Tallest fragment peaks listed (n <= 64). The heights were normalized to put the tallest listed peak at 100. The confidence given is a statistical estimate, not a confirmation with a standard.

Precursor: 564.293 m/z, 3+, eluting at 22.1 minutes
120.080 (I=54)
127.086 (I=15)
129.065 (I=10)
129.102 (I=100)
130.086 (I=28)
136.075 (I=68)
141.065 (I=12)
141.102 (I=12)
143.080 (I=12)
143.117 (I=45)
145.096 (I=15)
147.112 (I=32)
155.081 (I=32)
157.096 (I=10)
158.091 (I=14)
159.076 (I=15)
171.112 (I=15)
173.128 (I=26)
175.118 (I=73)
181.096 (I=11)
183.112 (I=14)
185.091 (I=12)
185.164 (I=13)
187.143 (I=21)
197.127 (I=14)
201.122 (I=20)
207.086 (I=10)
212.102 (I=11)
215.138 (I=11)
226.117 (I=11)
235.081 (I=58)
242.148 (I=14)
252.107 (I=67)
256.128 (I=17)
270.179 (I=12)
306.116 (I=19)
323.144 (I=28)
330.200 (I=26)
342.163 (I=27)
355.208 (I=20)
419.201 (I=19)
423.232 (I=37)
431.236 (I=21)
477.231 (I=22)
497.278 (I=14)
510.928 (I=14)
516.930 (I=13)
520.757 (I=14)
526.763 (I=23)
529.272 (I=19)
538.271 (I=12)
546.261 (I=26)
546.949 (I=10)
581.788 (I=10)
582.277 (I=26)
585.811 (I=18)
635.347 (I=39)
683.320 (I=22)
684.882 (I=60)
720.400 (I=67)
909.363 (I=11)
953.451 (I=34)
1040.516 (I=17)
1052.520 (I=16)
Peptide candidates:
* AAPGTLQVGGGVHDANAR	90%
Modified residues: none; Elemental formula: C70H115N25O24; Calculated mass: 1689.8547 Da; Protein: 1-(5-phosphoribosyl)-5-[(5-phosphoribosylamino)methylideneamino]imidazole-4-carboxamideisomerase (PHATRDRAFT_50453, B7GE60); Protein positions: 88-105; Neutral mass: 1689.857 Da; Order not fixed by the main ion series: P3-Q7, G9-V12, A15-A17
Peak identities: 175.118 y1, 720.400 b8-H2O, 953.451 y10, 342.163 y6++, 546.261 y5, 582.277 y12-NH3++, 526.763 y11++, 477.231 y10++, 683.320 y6, 431.236 y4, 256.128 internal-PGT, 1052.520 y11, 158.091 y1-NH3, 516.930 y16+++, 143.080 b2, 226.117 internal-APG, 581.788 y12-H2O++

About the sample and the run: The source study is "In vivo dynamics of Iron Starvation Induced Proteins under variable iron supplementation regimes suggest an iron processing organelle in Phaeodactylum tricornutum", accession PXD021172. organism=Phaeodactylum tricornutum. Conditions of this sample: material: cells. The proteins had been digested by trypsin. The experiment used Q Exactive Plus as its mass spectrometer.